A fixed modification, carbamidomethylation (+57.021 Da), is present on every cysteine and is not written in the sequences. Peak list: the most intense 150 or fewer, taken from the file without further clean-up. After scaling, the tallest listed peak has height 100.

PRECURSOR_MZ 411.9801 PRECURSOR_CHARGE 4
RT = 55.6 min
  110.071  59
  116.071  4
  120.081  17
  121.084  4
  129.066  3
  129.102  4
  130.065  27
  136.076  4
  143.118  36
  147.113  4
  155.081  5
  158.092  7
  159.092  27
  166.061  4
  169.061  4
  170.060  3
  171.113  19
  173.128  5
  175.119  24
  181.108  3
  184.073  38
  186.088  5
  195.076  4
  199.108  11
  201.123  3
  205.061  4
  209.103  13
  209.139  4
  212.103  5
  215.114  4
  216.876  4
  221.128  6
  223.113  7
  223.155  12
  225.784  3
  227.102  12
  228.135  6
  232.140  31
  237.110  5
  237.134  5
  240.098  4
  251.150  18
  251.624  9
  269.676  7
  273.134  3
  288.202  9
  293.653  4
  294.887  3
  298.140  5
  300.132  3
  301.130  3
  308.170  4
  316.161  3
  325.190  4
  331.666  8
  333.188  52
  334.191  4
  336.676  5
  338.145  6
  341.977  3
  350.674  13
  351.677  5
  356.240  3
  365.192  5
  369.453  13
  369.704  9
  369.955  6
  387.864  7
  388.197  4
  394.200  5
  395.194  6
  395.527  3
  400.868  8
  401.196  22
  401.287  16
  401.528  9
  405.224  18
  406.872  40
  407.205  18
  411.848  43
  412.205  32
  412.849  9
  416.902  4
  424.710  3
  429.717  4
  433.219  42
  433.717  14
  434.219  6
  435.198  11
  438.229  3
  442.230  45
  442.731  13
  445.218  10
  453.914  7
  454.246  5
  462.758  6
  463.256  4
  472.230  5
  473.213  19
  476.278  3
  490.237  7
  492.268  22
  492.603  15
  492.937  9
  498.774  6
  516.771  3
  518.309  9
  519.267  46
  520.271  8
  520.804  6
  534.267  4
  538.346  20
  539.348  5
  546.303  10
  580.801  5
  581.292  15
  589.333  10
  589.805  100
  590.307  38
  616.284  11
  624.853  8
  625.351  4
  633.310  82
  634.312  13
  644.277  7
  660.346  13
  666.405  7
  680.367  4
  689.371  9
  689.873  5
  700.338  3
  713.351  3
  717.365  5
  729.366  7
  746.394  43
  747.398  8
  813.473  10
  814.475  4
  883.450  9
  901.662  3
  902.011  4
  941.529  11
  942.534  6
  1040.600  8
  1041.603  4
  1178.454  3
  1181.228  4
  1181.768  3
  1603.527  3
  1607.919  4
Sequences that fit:
* VAPEAHVQFQHILR	confident, 99%
Monoisotopic mass: 1643.8896 Da; Intensity explained: 25%; Bond coverage: 12 of 13; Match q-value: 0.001; Peptide ends: one end was not made by the enzyme
Fragment matches: 110.071 -> imm H, 120.081 -> imm F, 121.084 -> imm F isotope, 143.118 -> a2, 158.092 -> y1-NH3, 171.113 -> b2, 175.119 -> y1, 269.676 -> y4++, 288.202 -> y2, 298.140 -> int APE, 308.170 -> int AHV, 325.190 -> y5-NH3++, 338.145 -> int EAH, 365.192 -> int HVQ, 369.453 -> y12++++, 369.704 -> y12++++ isotope, 369.955 -> y12++++ 2nd isotope, 401.287 -> y3, 416.902 -> y10+++, 435.198 -> int PEAH, 462.758 -> y7-NH3++, 463.256 -> y7-NH3++ isotope, 492.268 -> y12+++, 492.603 -> y12+++ isotope, 492.937 -> y12+++ 2nd isotope, 520.804 -> y8++, 534.267 -> int PEAHV, 538.346 -> y4, 539.348 -> y4 isotope, 589.333 -> y9++, 624.853 -> y10++, 625.351 -> y10++ isotope, 666.405 -> y5, 680.367 -> y11-H2O++, 689.371 -> y11++, 689.873 -> y11++ isotope, 813.473 -> y6, 814.475 -> y6 isotope, 941.529 -> y7, 942.534 -> y7 isotope, 1040.600 -> y8, 1041.603 -> y8 isotope

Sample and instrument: Sample origin: Phaffia rhodozyma. Sample details: strain: CBS 6938; material: cells; time: 12 h culture; extract: K-ε-GG ubiquitin remnant peptide enrichment. Proteins were subjected to digestion with trypsin. Fragment spectra were generated by HCD and measured on Q Exactive HF-X.